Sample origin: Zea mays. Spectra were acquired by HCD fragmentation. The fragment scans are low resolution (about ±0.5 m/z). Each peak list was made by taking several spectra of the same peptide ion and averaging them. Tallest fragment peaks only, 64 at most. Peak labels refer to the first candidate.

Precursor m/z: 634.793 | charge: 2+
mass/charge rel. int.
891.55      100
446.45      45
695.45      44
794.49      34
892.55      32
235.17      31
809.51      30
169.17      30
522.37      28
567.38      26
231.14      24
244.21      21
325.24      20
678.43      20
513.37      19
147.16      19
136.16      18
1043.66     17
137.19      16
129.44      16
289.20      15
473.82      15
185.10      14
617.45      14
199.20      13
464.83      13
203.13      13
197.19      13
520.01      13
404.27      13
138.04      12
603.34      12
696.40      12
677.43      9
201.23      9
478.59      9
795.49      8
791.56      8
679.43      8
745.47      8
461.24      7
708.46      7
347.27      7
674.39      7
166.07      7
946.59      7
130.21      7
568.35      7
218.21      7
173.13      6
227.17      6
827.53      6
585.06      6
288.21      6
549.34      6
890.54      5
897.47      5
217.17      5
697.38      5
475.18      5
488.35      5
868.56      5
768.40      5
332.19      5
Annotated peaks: 147.16 y1 +K, 218.21 y2 +A, 289.20 y3 +A, 404.27 y4 +D, 567.38 y5 +Y, 695.45 y6 +Q, 794.49 y7 +V, 891.55 y8 +P, 446.45 y8++, 520.01 y9++ +F, 231.14 b2 +DD, 475.18 b4 +FP, 201.23 y2-NH3, 549.34 y5-H2O, 677.43 y6-H2O, 678.43 y6-NH3, 203.13 a2, 674.39 a6, 136.16 Y immonium, 568.35 y5 M+1, 679.43 y6-NH3 M+1, 696.40 y6 M+1, 795.49 y7 M+1, 892.55 y8 M+1
Putative peptide: DDFPVQYDAAK (prob. 0.99)
Molecular formula: C57H81N13O20
Share of listed intensity explained: 51%
Cleavages seen: 9 of 10
Residues the ladder does not order: none